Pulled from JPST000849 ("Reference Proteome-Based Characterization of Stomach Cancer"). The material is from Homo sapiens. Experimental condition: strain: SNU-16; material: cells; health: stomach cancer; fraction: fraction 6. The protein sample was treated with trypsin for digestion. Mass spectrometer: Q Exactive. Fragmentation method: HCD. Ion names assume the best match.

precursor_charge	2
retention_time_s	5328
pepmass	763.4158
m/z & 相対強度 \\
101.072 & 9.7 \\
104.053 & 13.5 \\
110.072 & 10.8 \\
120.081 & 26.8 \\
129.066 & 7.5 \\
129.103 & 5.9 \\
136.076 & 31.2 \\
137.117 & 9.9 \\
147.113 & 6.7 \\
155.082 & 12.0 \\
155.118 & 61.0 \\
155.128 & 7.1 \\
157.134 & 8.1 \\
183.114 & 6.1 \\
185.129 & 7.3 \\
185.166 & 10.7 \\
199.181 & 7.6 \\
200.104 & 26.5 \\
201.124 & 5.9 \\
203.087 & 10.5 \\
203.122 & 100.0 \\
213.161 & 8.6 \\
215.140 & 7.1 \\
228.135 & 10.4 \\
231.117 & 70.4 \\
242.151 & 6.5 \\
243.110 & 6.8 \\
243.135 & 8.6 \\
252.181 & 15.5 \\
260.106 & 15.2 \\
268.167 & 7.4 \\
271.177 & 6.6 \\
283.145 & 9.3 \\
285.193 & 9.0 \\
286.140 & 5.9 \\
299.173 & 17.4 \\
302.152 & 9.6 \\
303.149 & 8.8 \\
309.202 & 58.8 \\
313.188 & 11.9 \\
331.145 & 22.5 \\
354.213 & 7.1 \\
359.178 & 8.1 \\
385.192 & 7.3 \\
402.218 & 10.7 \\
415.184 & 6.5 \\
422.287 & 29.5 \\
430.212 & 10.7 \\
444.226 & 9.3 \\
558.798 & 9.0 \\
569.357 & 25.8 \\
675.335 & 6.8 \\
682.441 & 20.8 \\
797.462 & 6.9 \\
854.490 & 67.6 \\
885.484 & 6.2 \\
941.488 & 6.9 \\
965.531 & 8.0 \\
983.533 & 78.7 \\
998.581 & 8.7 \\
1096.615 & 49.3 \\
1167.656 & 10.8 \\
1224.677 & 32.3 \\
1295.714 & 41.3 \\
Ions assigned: 155.13 [y1 +K[Label:13C(6)15N(2)]] | 252.18 [y2 +P] | 309.20 [y3 +G] | 422.29 [y4 +I] | 569.36 [y5 +F] | 682.44 [y6 +L] | 797.46 [y7 +D] | 854.49 [y8 +G] | 983.53 [y9 +E] | 1096.62 [y10 +L] | 1167.66 [y11 +A] | 1224.68 [y12 +G] | 1295.71 [y13 +A] | 231.12 [b2 +VM] | 302.15 [b3 +A] | 359.18 [b4 +G] | 430.21 [b5 +A] | 137.12 [y1-H2O] | 965.53 [y9-H2O] | 203.12 [a2] | 402.22 [a5] | 101.07 [internal AG-CO] | 129.07 [internal AG] | 155.08 [internal GP] | 157.13 [internal AL-CO] | 185.13 [internal AL] | 200.10 [internal AGA] | 203.09 [internal MA] | 215.14 [internal LE-CO] | 242.15 [internal GAL] | 243.14 [internal LE] | 260.11 [internal MAG] | 268.17 [internal IGP] | 286.14 [internal GDL] | 313.19 [internal AGAL] | 331.15 [internal MAGA] | 415.18 [internal LEGD] | 104.05 [Imm-M] | 120.08 [Imm-F]
Candidate peptides: {"VMAGALEGDLFIGPK[Label:13C(6)15N(2)]": 0.50, "VMAGALEGDIFIGPK[Label:13C(6)15N(2)]": 0.50}
Mass alone cannot separate the I and L versions.
Precursor neutral mass: 1524.817 Da